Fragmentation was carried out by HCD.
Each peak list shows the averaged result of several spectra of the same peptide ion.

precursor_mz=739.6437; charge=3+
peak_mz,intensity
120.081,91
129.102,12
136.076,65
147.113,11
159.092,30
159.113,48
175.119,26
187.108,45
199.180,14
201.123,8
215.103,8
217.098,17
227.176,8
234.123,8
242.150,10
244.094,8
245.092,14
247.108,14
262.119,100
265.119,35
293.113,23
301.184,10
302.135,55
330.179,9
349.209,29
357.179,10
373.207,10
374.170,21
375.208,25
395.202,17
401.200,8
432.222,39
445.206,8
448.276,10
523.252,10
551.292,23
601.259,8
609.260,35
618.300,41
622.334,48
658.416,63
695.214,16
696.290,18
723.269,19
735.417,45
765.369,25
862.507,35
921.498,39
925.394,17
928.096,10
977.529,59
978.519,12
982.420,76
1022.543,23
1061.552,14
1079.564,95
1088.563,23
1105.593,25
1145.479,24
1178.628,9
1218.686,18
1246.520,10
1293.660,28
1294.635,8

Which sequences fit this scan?
EYVASC[Carbamidomethyl]FNTYGC[Carbamidomethyl]FWGAER
Confidence: 99%

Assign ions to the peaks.
120.08 immonium F; 136.08 immonium Y; 159.09 immonium W; 175.12 y1; 265.12 a2; 293.11 b2; 374.17 b3-H2O; 432.22 y4; 445.21 b4-H2O; 609.26 y15+++; 618.30 y5; 765.37 y6; 925.39 y7; 982.42 y8; 1145.48 y9; 1246.52 y10